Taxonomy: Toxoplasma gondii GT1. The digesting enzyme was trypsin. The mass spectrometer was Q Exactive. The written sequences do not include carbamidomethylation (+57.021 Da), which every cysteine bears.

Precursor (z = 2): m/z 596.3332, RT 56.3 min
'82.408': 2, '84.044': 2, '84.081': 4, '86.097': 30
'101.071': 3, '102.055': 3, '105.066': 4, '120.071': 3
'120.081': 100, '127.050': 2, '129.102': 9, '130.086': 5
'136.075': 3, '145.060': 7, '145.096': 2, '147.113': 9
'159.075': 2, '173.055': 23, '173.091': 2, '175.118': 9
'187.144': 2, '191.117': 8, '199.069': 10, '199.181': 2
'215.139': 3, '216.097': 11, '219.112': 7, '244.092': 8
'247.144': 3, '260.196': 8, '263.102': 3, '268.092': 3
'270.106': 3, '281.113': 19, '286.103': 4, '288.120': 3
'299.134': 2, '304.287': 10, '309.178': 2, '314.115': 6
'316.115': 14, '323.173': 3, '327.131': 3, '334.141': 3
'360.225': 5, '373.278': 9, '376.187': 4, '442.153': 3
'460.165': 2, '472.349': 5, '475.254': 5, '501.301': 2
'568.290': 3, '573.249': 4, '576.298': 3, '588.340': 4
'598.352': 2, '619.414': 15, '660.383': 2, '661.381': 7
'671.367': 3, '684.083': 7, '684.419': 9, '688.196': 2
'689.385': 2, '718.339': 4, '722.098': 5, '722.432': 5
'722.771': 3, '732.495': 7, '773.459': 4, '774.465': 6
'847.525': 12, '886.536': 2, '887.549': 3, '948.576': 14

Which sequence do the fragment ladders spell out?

Since the precursor at m/z 596.3332 has charge 2+, its neutral mass is 1190.652 Da.

y-ion ladder, read starting at the C-terminus, from H2O plus a proton (19.018):
y1 147.113: +128.095 = K
y2 260.196: +113.083 = L/I
y3 373.278: +113.082 = L/I
y4 472.349: +99.071 = V
y5 619.414: +147.065 = F
y6 732.495: +113.081 = L/I
y7 847.525: +115.030 = D
y8 948.576: +101.051 = T
From the final y ion to the whole peptide (MH+): 243.08 = a gap that may be D + Q, or E + N, or G + W (this step gives no order)

b ladder, starting at 1.007 for a proton, read from the N-terminus:
b2 173.055: +172.048 = a gap that may be D + G (this step gives no order)
b3 244.092: +71.037 = A
b5 460.165: +216.073 = a gap that may be D + T, or E + S (this step gives no order)
b6 573.249: +113.084 = L/I

The steps fix [172.048 Da]ATDLFVLLK, where a mass stands for residues that they leave open. Any L could be I.

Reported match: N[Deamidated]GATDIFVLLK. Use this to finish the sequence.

172.048 = N[Deamidated]G (calculated 172.048)
Whole peptide: calculated 1190.655 Da, measured 1190.652.

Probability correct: 99%
Fragment annotation:
m/z 147.113: y1
m/z 260.196: y2
m/z 373.278: y3
m/z 472.349: y4
m/z 619.414: y5
m/z 732.495: y6
m/z 847.525: y7
m/z 948.576: y8
m/z 173.055: b2
m/z 244.092: b3
m/z 460.165: b5
m/z 573.249: b6
m/z 129.102: y1-H2O
m/z 130.086: y1-NH3
m/z 501.301: y9-H2O++
m/z 327.131: b4-H2O
m/z 442.153: b5-H2O
m/z 145.060: a2
m/z 216.097: a3
m/z 145.096: internal-AT-CO
m/z 173.091: internal-AT
m/z 247.144: internal-FV
m/z 270.106: internal-ATD-H2O
m/z 288.120: internal-ATD
m/z 360.225: internal-IFV
m/z 376.187: internal-DIF
m/z 475.254: internal-DIFV
m/z 84.081: imm K-NH3
m/z 86.097: imm L/I
m/z 120.081: imm F